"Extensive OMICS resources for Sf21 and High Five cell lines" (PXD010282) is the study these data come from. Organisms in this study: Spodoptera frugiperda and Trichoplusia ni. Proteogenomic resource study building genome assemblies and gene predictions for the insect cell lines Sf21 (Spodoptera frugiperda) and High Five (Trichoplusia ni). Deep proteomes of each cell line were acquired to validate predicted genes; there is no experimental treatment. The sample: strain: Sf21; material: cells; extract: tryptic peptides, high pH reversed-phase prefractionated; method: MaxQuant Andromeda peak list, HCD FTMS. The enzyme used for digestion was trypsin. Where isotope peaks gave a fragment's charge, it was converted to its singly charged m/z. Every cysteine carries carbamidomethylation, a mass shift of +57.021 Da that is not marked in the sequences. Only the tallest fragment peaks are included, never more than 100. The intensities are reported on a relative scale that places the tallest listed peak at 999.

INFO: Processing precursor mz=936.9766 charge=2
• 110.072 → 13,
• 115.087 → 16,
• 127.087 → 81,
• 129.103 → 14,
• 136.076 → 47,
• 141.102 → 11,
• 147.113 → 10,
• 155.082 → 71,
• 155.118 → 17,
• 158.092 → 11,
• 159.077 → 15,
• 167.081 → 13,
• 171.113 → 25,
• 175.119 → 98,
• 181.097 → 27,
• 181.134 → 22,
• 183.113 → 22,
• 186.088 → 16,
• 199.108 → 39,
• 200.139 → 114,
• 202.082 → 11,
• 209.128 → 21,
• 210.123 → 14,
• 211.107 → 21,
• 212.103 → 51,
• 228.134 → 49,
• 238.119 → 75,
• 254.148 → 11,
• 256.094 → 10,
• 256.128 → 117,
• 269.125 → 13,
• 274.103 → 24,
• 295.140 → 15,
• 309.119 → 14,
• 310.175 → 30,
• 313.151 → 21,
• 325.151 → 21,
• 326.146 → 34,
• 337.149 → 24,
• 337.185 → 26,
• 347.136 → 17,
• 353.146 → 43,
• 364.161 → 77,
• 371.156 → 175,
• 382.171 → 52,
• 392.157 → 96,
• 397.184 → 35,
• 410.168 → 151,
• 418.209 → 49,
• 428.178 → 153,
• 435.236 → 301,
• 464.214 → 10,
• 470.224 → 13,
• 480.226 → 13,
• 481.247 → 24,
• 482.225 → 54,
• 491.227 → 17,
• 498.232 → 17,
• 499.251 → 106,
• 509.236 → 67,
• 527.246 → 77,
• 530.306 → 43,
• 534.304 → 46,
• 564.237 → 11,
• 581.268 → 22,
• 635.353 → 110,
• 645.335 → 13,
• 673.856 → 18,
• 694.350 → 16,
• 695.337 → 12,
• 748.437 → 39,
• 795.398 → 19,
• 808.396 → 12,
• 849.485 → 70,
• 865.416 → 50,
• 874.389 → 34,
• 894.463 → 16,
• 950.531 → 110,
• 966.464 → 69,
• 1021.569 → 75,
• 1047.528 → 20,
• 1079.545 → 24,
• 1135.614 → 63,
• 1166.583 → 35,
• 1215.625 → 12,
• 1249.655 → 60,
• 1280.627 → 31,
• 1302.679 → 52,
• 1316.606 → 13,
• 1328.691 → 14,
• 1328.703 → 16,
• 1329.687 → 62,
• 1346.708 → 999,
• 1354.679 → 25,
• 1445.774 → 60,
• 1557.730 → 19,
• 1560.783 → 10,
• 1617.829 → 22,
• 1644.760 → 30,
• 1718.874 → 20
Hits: {"GPTGDVPNNATTITVPYR": 0.99}
Molecular formula: C81H129N23O28 | Monoisotopic mass: 1871.9377 Da | Share of listed intensity explained: 72% | Taxon: Spodoptera frugiperda | Observed mass: 1871.939 Da | Residues the ladder does not order: G1-P2, P16-Y17
What each peak is:
y12 1346.708
y3 435.236
int(PTGD) 371.156
b5 428.178
b5-H2O 410.168
b3 256.128
y8 950.531
y5 635.353
a6 499.251
y1 175.119
a2 127.087
b6 527.246
b3-H2O 238.119
y9 1021.569
b2 155.082
y7 849.485
b6-H2O 509.236
y10 1135.614
y12-NH3 1329.687
y13 1445.774
y11 1249.655
int(PN) 212.103
y3-NH3 418.209
a3 228.134
imm Y 136.076
y4 534.304
y6 748.437
int(PT) 199.108
int(PNNA) 397.184
int(PNN) 326.146
int(PT-H2O) 181.097
int(PT-CO) 171.113
int(TGD) 274.103
y15 1617.829
b4 313.151
y16 1718.874
y12²⁺ 673.856
int(PNNAT) 498.232
int(NA) 186.088
b4-H2O 295.140
int(TG) 159.077
y12-H2O 1328.691
int(PTGDV) 470.224
y1-NH3 158.092
int(TGD-H2O) 256.094